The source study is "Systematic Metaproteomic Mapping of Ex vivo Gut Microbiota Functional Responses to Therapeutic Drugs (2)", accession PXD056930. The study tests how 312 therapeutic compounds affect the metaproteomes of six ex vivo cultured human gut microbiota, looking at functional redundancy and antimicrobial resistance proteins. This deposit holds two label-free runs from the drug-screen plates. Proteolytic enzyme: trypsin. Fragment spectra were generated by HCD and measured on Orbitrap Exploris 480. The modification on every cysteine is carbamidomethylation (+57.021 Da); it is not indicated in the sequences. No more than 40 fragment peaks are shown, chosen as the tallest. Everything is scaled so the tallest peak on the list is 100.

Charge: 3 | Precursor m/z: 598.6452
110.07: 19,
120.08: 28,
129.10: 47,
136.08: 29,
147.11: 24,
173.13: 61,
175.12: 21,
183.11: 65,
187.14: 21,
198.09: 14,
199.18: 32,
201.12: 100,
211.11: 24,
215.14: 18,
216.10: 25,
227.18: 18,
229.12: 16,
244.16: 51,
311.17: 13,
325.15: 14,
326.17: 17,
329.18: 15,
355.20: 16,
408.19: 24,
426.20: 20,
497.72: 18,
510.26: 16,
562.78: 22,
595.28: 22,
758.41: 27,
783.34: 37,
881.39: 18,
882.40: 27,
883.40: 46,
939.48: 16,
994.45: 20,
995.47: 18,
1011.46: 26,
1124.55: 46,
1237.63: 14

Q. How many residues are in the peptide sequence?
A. Length: 15 residues.

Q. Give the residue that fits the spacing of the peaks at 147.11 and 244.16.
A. Subtraction gives 97.05, which matches the residue mass of proline (P) (97.05).

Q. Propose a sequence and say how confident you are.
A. EVNTLILQCNVHEPK, firm

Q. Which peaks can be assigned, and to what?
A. 201.12 [a2], 244.16 [y2], 129.10 [y1-H2O], 1124.55 [y9], 883.40 [y7], 199.18 [internal LI-CO], 1011.46 [y8], 216.10 [internal NT], 147.11 [y1], 211.11 [b2-H2O], 562.78 [y9 2+], 187.14 [internal TL-CO], 426.20 [b4-H2O], 110.07 [H immonium], 215.14 [internal TL], 497.72 [y8-NH3 2+], 227.18 [internal LI], 229.12 [b2], 510.26 [y4], 355.20 [y3-H2O], 329.18 [internal NTL], 325.15 [b3-H2O], 198.09 [internal NT-H2O], 1237.63 [y10], 311.17 [internal NTL-H2O]

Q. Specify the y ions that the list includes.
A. y1, y2, y4, y7, y8, y9 and y10.

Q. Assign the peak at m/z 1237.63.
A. That's y10 at m/z 1237.63, in other words the last 10 residues (ILQCNVHEPK), charge 1+.